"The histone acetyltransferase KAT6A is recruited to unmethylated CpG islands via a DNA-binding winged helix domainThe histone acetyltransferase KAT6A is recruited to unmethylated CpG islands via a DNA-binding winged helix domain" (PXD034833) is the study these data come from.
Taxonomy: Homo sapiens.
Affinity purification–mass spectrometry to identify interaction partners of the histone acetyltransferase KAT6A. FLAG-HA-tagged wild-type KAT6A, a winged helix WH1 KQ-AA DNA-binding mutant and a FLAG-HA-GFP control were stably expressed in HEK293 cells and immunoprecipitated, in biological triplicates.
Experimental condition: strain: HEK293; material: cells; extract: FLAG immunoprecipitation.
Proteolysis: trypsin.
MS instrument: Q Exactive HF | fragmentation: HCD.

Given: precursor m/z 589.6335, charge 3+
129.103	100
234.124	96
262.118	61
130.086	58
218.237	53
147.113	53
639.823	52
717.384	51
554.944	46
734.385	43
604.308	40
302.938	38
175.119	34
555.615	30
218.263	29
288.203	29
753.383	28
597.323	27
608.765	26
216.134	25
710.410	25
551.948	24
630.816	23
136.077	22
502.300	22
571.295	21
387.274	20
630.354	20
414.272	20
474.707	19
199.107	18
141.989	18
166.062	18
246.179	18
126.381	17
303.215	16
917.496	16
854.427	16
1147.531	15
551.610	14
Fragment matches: y1 at 147.113, y2 at 246.179, y4 at 414.272, y6 at 630.354, y8 at 854.427, y11^2 at 571.295, y12^2 at 639.823, y14^2 at 753.383, b2 at 262.118, y1-18 at 129.103, y1-17 at 130.086, y12-18^2 at 630.816, a2 at 234.124
Best match: NFNIHSSISHESPAVK (confident)
Monoisotopic mass: 1765.8747 Da; Precursor mass error: +2.2 ppm; Matched intensity: 43%; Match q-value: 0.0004; Protein match: Cell division cycle 7-related protein kinase (CDC7, O00311); Species: Homo sapiens; Precursor neutral mass: 1765.879 Da; Order not fixed by the main ion series: N1-F2, N3-I4, S6-I8, S9-H10, E11-S12, P13-A14